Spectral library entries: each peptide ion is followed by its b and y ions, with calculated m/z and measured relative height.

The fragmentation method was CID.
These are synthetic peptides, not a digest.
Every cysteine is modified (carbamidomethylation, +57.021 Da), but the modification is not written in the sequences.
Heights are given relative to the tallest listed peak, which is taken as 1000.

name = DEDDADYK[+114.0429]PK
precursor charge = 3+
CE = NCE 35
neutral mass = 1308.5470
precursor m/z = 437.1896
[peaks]
    {147.11, 30} "y1+"
    {243.66, 40} "y3++"
    {244.17, 940} "y2+"
    {245.08, 460} "b2+"
    {325.19, 270} "y4++"
    {360.10, 60} "b3+"
    {382.70, 120} "y5++"
    {418.22, 350} "y6++"
    {475.13, 120} "b4+"
    {475.73, 100} "y7++"
    {486.30, 330} "y3+"
    {533.70, 1000} "b8++"
    {546.17, 170} "b5+"
    {582.23, 10} "b9++"
    {597.77, 230} "y9++"
    {649.37, 210} "y4+"
    {661.19, 270} "b6+"
    {764.39, 70} "y5+"
    {824.26, 90} "b7+"
    {835.43, 30} "y6+"

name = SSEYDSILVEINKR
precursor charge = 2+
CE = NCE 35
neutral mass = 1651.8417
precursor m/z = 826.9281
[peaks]
    {303.21, 20} "y2+"
    {304.11, 30} "b3+"
    {417.26, 110} "y3+"
    {436.27, 20} "y7++"
    {467.18, 30} "b4+"
    {492.81, 10} "y8++"
    {530.34, 240} "y4+"
    {536.33, 90} "y9++"
    {582.20, 90} "b5+"
    {593.84, 70} "y10++"
    {659.38, 680} "y5+"
    {669.24, 50} "b6+"
    {675.37, 300} "y11++"
    {739.87, 170} "b13++"
    {758.45, 700} "y6+"
    {782.32, 70} "b7+"
    {783.41, 60} "y13++"
    {871.54, 1000} "y7+"
    {895.40, 70} "b8+"
    {984.62, 200} "y8+"
    {994.47, 50} "b9+"
    {1071.65, 400} "y9+"
    {1123.52, 40} "b10+"
    {1186.68, 220} "y10+"
    {1236.60, 10} "b11+"
    {1349.74, 60} "y11+"
    {1350.64, 30} "b12+"
    {1478.74, 10} "b13+"

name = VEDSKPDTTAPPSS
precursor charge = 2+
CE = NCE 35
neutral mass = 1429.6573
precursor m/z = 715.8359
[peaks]
    {290.13, 60} "y3+"
    {344.15, 10} "b3+"
    {387.19, 760} "y4+"
    {431.18, 30} "b4+"
    {458.22, 30} "y5+"
    {559.27, 90} "y6+"
    {601.78, 10} "y12++"
    {619.80, 20} "b12++"
    {660.32, 10} "y7+"
    {663.31, 90} "b13++"
    {666.30, 10} "y13++"
    {771.35, 10} "b7+"
    {872.40, 190} "y9+"
    {973.45, 50} "b9+"
    {1000.49, 20} "y10+"
    {1044.48, 1000} "b10+"
    {1087.53, 20} "y11+"
    {1141.54, 40} "b11+"
    {1202.55, 50} "y12+"

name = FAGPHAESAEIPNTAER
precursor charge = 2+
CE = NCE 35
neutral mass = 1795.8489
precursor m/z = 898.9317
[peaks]
    {375.20, 20} "y3+"
    {434.70, 10} "b9++"
    {476.25, 10} "y4+"
    {510.25, 60} "b5+"
    {581.28, 140} "b6+"
    {590.29, 30} "y5+"
    {687.34, 1000} "y6+"
    {710.33, 180} "b7+"
    {712.84, 120} "y13++"
    {761.37, 150} "y14++"
    {789.88, 270} "y15++"
    {797.36, 90} "b8+"
    {800.43, 310} "y7+"
    {825.40, 80} "y16++"
    {868.39, 120} "b9+"
    {929.47, 190} "y8+"
    {997.44, 300} "b10+"
    {1000.51, 180} "y9+"
    {1087.54, 400} "y10+"
    {1110.52, 770} "b11+"
    {1207.57, 20} "b12+"
    {1216.58, 450} "y11+"
    {1287.62, 360} "y12+"
    {1321.62, 10} "b13+"
    {1422.66, 10} "b14+"
    {1424.68, 50} "y13+"
    {1493.70, 10} "b15+"
    {1622.74, 50} "b16+"

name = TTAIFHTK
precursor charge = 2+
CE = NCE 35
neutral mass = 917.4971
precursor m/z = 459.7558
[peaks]
    {147.11, 30} "y1+"
    {203.10, 270} "b2+"
    {248.16, 100} "y2+"
    {274.14, 110} "b3+"
    {323.19, 10} "y5++"
    {336.18, 20} "b6++"
    {358.71, 620} "y6++"
    {385.22, 100} "y3+"
    {386.70, 270} "b7++"
    {387.22, 140} "b4+"
    {409.23, 230} "y7++"
    {532.29, 470} "y4+"
    {534.29, 20} "b5+"
    {645.37, 310} "y5+"
    {671.35, 240} "b6+"
    {716.41, 1000} "y6+"
    {772.40, 210} "b7+"
    {817.46, 20} "y7+"